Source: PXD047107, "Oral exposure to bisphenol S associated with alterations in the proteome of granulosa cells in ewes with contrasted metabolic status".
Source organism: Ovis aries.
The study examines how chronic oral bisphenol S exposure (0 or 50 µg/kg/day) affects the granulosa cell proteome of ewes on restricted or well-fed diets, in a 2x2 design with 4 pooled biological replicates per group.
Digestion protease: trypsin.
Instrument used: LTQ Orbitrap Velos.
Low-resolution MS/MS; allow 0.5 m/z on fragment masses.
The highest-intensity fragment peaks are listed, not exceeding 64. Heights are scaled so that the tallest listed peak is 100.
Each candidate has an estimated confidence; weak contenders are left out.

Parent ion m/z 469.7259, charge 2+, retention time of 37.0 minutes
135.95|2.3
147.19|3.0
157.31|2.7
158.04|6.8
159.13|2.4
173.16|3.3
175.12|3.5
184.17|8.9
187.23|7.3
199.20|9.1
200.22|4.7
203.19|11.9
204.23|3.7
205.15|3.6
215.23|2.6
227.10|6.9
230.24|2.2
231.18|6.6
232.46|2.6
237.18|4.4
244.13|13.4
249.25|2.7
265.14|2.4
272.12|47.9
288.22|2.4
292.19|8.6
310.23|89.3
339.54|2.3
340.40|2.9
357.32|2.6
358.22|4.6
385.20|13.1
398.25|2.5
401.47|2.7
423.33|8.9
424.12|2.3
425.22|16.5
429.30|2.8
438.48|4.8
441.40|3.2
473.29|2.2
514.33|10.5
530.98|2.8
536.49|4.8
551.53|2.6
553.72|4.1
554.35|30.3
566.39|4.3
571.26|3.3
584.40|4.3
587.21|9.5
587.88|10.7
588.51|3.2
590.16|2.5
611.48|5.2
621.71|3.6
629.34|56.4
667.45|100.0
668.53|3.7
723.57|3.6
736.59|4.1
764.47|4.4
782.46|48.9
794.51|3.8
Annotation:
- y1+, 147.19
- y2+, 310.23
- y3+, 425.22
- y4+, 554.35
- y5+, 667.45
- y6+, 782.46
- b2+, 272.12
- b3+, 385.20
- b4+, 514.33
- b5+, 629.34
- y2-H2O+, 292.19
- a2+, 244.13
- a3+, 357.32
- y5+ 13C, 668.53
Top hit: (cam)-VDLEDYK
Chance of being right: 90%
Alternative assignments: none
Modified residues: carbamidomethylation on the N-terminus | Elemental formula: C41H63N9O16 | Theoretical neutral mass: 937.4393 Da | Mass error: -2.2 ppm | Explained intensity: 67% | Bonds covered: 6 of 6 | Order taken from the database: none